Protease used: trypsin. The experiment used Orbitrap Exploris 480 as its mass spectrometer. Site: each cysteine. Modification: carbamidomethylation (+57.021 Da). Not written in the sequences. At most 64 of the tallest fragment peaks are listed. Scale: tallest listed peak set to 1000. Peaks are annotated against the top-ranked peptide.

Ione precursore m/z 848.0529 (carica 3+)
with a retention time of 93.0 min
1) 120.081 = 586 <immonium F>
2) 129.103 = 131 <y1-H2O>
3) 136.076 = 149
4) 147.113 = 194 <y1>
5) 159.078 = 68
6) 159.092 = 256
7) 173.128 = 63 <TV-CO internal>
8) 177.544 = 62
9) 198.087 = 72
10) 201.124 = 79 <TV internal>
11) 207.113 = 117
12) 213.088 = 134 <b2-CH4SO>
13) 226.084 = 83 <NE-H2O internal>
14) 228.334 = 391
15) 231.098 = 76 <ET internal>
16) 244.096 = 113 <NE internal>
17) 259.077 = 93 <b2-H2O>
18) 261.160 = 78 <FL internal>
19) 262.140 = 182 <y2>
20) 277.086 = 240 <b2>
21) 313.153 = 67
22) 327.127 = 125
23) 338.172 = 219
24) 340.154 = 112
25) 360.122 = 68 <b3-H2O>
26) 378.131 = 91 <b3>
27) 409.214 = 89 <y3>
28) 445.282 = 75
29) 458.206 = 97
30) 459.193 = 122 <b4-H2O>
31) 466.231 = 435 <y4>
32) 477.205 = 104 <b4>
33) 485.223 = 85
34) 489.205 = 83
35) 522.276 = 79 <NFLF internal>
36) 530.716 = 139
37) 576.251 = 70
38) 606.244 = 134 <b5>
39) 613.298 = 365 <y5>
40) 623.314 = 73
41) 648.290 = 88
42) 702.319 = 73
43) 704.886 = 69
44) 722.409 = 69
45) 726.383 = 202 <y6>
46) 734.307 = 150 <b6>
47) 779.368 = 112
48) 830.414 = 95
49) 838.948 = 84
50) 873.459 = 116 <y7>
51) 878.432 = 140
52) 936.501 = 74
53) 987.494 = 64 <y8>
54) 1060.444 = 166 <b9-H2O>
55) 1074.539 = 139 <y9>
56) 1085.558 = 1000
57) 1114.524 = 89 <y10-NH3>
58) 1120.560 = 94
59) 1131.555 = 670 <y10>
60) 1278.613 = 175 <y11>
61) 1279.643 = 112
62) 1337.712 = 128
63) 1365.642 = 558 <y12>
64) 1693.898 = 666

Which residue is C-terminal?
K, that is, lysine.

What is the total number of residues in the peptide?
Its length is 22 residues.

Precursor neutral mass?
Result 2541.137 Da; calc: (m/z − 1.00728) × 3.

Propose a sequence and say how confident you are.
M[Oxidation]ETVEQNETVSFGSNFLFGFDK
Reliability: 0.99

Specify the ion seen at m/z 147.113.
m/z 147.113, ion y1, the last residue (K), charge 1+.

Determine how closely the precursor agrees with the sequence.
Compared with the calculated m/z (848.0529), the error amounts to 0.0 ppm.